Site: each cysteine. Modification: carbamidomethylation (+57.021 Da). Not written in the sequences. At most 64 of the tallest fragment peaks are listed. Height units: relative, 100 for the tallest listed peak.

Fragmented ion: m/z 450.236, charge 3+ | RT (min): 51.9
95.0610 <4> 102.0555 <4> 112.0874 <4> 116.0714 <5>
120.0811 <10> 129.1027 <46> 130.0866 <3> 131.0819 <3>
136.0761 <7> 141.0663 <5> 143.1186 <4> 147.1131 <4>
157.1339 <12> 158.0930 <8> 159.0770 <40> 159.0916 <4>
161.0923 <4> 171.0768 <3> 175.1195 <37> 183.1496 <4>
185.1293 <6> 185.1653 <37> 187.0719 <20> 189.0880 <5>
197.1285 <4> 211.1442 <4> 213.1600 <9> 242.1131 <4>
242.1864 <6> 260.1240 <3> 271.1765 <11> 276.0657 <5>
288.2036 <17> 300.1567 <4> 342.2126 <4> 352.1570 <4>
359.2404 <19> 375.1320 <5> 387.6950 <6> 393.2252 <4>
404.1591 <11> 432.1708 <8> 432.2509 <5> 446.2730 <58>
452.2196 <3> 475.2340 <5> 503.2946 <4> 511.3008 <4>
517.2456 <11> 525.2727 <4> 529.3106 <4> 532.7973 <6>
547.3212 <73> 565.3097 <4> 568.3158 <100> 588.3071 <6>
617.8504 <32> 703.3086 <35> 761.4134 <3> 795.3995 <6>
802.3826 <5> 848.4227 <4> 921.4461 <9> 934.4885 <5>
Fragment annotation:
- y1 +R, 175.1195
- y2 +L, 288.2036
- y3 +A, 359.2404
- y4 +S, 446.2730
- y5 +T, 547.3212
- y7 +DV, 761.4134
- y8 +C, 921.4461
- y9++ +K, 525.2727
- b2 +DA, 187.0719
- b3 +L, 300.1567
- b6 +KCD, 703.3086
- b6++, 352.1570
- b7 +V, 802.3826
- b8++ +T, 452.2196
- y1-NH3, 158.0930
- y2-NH3, 271.1765
- y3-NH3, 342.2126
- y5-H2O, 529.3106
- a2, 159.0770
- internal AL-CO, 157.1339
- internal TS-CO, 161.0923
- internal TS-H2O, 171.0768
- internal AL, 185.1293
- internal TS, 189.0880
- internal TSA-H2O, 242.1131
- internal LK, 242.1864
- internal TSA, 260.1240
- internal CD, 276.0657
- internal CDV, 375.1320
- internal KCD, 404.1591
- internal LKCD, 517.2456
- R-NH3 immonium, 112.0874
Best hit: DALKCDVTSALR
Match probability: 0.99
Mods: only the fixed ones
Chemical formula: C55H97N17O20S
Calculated monoisotopic mass: 1347.6816 Da
Matched intensity: 55%
Residues the ladder does not order: D1-A2

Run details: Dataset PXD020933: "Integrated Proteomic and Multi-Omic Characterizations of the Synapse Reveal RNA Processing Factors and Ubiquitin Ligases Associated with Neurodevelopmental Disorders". Organisms in this study: Homo sapiens and Mus musculus. Recorded for this sample: material: cortex; genotype: wild type; treatment: immunoprecipitation with anti-CUL3; time: adult; extract: immunoprecipitate. Digestion was done with trypsin. Spectra from Q Exactive, fragmentation method HCD.